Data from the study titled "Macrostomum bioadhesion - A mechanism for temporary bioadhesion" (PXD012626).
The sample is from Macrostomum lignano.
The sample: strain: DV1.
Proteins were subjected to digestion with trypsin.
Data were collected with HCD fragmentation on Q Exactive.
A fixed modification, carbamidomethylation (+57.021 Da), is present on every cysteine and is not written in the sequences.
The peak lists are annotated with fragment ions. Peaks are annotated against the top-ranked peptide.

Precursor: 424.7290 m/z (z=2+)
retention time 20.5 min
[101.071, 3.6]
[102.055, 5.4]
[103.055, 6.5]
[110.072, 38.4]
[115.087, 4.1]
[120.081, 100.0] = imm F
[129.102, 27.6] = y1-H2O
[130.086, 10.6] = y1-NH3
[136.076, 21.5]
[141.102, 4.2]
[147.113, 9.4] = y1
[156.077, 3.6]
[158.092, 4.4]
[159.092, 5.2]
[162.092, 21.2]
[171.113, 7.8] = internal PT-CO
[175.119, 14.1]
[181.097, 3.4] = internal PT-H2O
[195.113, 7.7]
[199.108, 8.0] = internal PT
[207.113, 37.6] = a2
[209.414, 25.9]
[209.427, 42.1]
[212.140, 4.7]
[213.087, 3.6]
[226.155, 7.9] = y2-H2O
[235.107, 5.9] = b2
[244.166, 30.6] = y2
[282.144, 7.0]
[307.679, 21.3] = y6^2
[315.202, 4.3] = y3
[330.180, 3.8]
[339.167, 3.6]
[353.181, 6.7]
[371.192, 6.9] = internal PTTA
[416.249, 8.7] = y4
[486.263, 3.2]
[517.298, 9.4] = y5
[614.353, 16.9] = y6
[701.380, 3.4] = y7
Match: FSPTTAPK
Certainty: 99%
PTMs: none | Error: -0.6 ppm | Explained intensity: 57% | Bond coverage: 7 of 7 | Neutral mass: 847.443 Da